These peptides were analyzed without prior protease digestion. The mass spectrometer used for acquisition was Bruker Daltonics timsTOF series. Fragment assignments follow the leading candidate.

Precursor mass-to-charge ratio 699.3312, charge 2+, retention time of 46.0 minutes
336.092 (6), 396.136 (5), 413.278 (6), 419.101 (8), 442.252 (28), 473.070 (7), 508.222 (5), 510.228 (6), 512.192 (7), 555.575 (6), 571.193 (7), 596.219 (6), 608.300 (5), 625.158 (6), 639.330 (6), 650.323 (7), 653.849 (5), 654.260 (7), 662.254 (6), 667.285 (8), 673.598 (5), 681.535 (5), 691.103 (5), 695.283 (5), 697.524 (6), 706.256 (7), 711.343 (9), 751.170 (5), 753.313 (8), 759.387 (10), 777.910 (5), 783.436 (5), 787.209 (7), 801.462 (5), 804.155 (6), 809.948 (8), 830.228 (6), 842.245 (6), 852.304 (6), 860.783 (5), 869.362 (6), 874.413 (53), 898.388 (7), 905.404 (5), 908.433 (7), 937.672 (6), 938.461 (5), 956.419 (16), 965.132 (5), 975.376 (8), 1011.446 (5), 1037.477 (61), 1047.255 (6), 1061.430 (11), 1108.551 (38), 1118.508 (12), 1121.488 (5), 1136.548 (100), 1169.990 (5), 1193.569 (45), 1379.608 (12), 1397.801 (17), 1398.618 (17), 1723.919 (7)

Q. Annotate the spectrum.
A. 442.252 [b3], 510.228 [b8-18^2], 759.387 [b6], 874.413 [b7], 956.419 [y8], 1037.477 [b8], 1108.551 [a9], 1136.548 [b9], 1193.569 [b10]

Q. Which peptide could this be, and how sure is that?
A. RVWPGYDYVGW [confident, 99%]